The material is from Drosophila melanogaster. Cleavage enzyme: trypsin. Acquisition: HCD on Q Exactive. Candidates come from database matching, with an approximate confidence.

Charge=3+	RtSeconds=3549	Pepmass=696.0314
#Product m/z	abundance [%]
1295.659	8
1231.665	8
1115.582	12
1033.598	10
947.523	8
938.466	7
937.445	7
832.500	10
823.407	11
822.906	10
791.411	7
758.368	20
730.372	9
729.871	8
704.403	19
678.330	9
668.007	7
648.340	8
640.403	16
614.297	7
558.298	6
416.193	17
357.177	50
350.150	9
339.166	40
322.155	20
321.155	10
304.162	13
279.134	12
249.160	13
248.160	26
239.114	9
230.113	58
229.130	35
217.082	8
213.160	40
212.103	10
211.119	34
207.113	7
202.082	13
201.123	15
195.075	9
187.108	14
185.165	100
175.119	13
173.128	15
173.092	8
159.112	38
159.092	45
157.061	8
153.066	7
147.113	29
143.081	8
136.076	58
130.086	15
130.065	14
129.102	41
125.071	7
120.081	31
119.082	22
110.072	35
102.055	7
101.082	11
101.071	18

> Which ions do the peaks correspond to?
y1 +K = 147.113; y2 +T = 248.160; y6 = 704.403; y7 +K = 832.500; y8 +D = 947.523; y11 +ANY = 1295.659; y11++ = 648.340; y12++ +Y = 729.871; y13++ +W = 822.906; b2 +IV = 213.160; b6 = 791.411; y1-H2O = 129.102; y1-NH3 = 130.086; y6-CH4SO = 640.403; y11-CH4SO = 1231.665; a2 = 185.165; int(TQW) = 416.193; int(PM(+15.99)LVT) = 558.298; imm(Q) = 101.071; imm(Y) = 136.076; imm(W) = 159.092; y12++ isotope = 730.372; y13++ isotope = 823.407

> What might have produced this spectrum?
IVTQWYANYDKPM(+15.99)LVTK
Conf.: 0.90